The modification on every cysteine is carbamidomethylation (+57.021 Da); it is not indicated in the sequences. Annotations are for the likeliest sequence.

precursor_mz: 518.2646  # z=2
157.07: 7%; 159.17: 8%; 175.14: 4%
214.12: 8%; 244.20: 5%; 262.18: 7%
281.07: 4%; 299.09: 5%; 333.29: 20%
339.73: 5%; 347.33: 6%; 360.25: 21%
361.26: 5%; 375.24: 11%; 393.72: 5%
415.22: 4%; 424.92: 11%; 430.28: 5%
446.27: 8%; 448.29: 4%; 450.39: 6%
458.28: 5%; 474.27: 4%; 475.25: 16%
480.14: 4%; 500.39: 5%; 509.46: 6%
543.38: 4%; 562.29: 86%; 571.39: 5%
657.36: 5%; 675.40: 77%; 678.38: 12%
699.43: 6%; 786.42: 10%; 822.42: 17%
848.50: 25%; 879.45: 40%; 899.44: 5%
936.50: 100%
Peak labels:
| m/z | ion |
|---|---|
| 157.07 | b2 |
| 175.14 | y1 |
| 214.12 | b3 |
| 333.29 | a4 |
| 360.25 | y3 |
| 361.26 | b4 |
| 446.27 | a5 |
| 458.28 | y4-NH3 |
| 474.27 | b5 |
| 475.25 | y4 |
| 509.46 | p-H2O++ |
| 543.38 | b6-H2O |
| 562.29 | y5 |
| 657.36 | y6-H2O |
| 675.40 | y6 |
| 822.42 | y7 |
| 879.45 | y8 |
| 936.50 | y9 |
Match: VGGFLSDGQR
Confidence in the match: 99%
Modifications: none | Chemical formula: C44H70N14O15 | Calculated monoisotopic mass: 1034.5145 Da | Precursor mass error: +0.1 ppm | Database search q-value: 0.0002 | Observed mass: 1034.515 Da | Order not fixed by the main ion series: G8-Q9

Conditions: The sample: run type: fraction series; organism: Candidatus Nanohaloarchaeum antarcticus with Halorubrum lacusprofundi (enrichment co-culture); material: cells (whole cell protein extract); extract: SDS-PAGE gel slice, in-gel trypsin digest; fraction: gel slice 95-175 kDa. The peptides result from digestion with trypsin. Recorded on Orbitrap Fusion Lumos. Low-resolution MS/MS; allow 0.5 m/z on fragment masses.